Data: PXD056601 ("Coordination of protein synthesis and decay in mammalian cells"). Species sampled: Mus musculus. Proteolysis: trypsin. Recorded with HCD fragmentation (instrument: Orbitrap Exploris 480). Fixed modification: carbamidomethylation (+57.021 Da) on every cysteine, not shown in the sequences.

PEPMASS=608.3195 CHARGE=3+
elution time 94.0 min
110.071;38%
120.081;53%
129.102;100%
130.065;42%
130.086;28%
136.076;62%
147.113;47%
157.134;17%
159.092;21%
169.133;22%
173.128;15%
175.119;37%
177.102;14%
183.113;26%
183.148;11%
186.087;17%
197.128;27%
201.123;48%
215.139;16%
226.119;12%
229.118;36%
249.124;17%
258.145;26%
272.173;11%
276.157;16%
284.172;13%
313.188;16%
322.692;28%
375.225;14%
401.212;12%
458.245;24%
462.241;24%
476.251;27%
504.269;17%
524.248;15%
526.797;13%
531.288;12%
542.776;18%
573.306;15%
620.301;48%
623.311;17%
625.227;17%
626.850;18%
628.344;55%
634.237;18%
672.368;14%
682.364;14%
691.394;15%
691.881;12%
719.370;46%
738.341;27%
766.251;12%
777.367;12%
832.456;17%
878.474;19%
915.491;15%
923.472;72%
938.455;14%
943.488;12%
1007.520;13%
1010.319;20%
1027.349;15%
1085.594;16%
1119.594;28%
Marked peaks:
129.102 y1-H2O
923.472 y7
136.076 immonium Y
201.123 a2
147.113 y1
110.071 immonium H
229.118 b2
1119.594 y9
130.086 y1-NH3
476.251 int(PSKY)
462.241 y7++
159.092 immonium W
313.188 int(PSK)
573.306 int(PSKYP)
672.368 int(PSKYPV)
284.172 y2
401.212 b7++
777.367 int(PENWLH)
Proposed peptide: LDPSKYPVPENWLHK
Reliability: 0.90
Calculated monoisotopic mass: 1821.9414 Da
Precursor error: -2.6 ppm
Share of listed intensity explained: 39%
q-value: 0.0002
Protein's organism: Mus musculus
Observed mass: 1821.937 Da
Stretches of unproven order: L1-D2, P3-Y6, P9-L13